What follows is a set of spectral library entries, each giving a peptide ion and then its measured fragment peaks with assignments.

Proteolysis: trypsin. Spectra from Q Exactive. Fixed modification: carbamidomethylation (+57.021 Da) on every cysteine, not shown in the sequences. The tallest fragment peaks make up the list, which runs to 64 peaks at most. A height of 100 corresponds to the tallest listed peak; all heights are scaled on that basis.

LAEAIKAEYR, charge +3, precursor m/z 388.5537
<pre>
101.071 = 5;
102.056 = 15 immonium E;
110.060 = 1;
110.072 = 2;
112.088 = 5 immonium R-NH3;
113.071 = 2;
115.087 = 5;
116.071 = 4;
120.081 = 11;
129.103 = 76;
130.086 = 3;
136.076 = 14 immonium Y;
143.118 = 29;
147.113 = 4;
155.082 = 13;
155.118 = 3;
157.134 = 52 a_2;
158.092 = 14 y_1-NH3;
171.112 = 5;
173.093 = 48 internal AE-CO;
175.119 = 42 y_1;
183.077 = 6 internal AE-H2O;
185.129 = 13 b_2;
185.165 = 4;
187.145 = 13;
201.088 = 75 internal AE;
201.123 = 3;
206.092 = 5;
215.139 = 2;
242.187 = 5 internal IK;
257.126 = 2;
265.120 = 2;
272.125 = 30 internal AEA;
276.167 = 19;
311.174 = 2 internal KAE-H2O;
321.156 = 12 y_2-NH3;
325.671 = 2;
329.182 = 3 internal KAE;
333.189 = 5;
338.183 = 65 y_2;
357.214 = 3;
375.234 = 6;
390.224 = 4 y_6 2+;
391.193 = 4;
448.216 = 2;
467.227 = 17 y_3;
490.263 = 6 y_8 2+;
535.267 = 2;
538.263 = 75 y_4;
561.301 = 5;
564.279 = 4;
603.350 = 2;
604.353 = 8;
605.338 = 5;
606.330 = 4;
648.353 = 2 y_5-H2O;
649.332 = 17 y_5-NH3;
666.358 = 100 y_5;
676.348 = 2;
779.441 = 25 y_6;
850.482 = 25 y_7;
961.511 = 7 y_8-H2O;
979.517 = 2 y_8;
1050.563 = 3 y_9
</pre>
Reliability: near certain